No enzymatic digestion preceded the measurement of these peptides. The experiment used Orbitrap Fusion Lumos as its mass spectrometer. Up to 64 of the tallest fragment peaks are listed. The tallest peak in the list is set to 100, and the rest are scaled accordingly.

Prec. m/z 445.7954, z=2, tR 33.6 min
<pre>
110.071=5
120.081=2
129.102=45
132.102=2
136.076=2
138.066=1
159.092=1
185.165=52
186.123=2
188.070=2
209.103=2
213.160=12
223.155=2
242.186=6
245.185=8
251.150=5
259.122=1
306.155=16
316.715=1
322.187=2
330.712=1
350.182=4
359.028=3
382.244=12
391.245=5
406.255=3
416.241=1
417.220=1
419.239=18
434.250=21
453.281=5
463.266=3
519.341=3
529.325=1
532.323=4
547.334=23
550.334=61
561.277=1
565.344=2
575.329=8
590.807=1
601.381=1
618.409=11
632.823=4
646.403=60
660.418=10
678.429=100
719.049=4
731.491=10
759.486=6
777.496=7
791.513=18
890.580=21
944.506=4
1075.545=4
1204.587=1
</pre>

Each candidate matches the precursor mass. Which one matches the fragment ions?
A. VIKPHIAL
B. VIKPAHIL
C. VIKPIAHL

B; VIKPAHIL.

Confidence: 0.99
Ion assignments:
678.429,y6
550.334,y5
646.403,b6
185.165,a2
434.250,int KPAH
890.580,precursor
791.513,y7
419.239,int PAHI
306.155,int PAH
382.244,y3
213.160,b2
618.409,a6
731.491,a7
245.185,y2
759.486,b7
242.186,int IK
110.071,imm H
453.281,y4
251.150,int HI
223.155,int HI-CO
209.103,int AH
322.187,int AHI
132.102,y1